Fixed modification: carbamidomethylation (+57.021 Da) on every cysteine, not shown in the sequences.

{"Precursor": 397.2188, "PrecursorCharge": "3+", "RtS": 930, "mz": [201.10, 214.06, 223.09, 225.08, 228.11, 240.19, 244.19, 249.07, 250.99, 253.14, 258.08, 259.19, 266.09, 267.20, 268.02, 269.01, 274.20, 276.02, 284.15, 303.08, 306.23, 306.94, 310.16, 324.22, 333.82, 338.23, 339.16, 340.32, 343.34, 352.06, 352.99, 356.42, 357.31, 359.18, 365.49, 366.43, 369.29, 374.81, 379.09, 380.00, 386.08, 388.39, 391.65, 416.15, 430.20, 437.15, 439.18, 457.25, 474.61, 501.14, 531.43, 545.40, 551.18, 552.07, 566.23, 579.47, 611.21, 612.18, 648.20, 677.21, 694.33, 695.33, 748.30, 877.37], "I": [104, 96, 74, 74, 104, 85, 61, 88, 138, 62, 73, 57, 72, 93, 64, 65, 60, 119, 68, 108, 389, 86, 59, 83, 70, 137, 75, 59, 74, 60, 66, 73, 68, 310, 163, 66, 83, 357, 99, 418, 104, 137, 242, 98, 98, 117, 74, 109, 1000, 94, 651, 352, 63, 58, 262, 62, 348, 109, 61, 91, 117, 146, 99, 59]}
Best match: KLAEHHDALR - likely, 80%; KIAEHHDALR - unlikely, 20%
Precursor neutral mass: 1188.635 Da
Fragment ions, assuming the first:
214.06 → a2
225.08 → b2-NH3
306.23 → y5++
359.18 → y3
374.81 → y6++
416.15 → b7++
439.18 → y7++
457.25 → y4-NH3
474.61 → y8++
531.43 → y9++
579.47 → b5
611.21 → y5
612.18 → y5 iso1
748.30 → y6
877.37 → y7

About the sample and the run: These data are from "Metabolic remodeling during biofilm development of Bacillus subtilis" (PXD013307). The biological source of the sample is Bacillus subtilis subsp. subtilis NCIB 3610 = ATCC 6051 = DSM 10. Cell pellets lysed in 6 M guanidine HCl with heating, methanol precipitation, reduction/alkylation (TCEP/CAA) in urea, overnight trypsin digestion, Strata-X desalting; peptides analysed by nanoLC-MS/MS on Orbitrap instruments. Sample conditions: strain: NCIB 3610; material: pellicle biofilm cells; time: 32 h. The peptides result from digestion with trypsin. The data were collected using HCD fragmentation. MS2 resolution: low (0.5 m/z tolerance).